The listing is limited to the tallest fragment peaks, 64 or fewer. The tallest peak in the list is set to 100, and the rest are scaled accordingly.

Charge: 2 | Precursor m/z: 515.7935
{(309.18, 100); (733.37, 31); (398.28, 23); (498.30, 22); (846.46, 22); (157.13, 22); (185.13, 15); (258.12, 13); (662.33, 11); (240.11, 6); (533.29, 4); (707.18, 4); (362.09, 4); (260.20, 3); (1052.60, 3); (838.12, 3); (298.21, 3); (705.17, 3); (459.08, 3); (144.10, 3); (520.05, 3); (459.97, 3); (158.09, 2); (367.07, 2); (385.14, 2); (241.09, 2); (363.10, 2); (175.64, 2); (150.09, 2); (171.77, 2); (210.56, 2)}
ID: ALLAEDSALK (almost certain, 99%)
Formula: C45H79N11O16; Calculated monoisotopic mass: 1029.5706 Da; Explained intensity: 35%; Bonds covered: 5 of 9; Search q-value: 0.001
Ions assigned: a2 = 157.13 | b2 = 185.13 | y2 = 260.20 | b3 = 298.21 | y5 = 533.29 | y6 = 662.33 | y7 = 733.37 | y8 = 846.46

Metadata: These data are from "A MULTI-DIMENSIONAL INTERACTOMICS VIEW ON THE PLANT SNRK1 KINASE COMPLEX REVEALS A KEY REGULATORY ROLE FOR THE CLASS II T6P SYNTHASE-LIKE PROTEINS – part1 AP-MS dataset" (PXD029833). Sample organism: Arabidopsis thaliana. Digested with trypsin.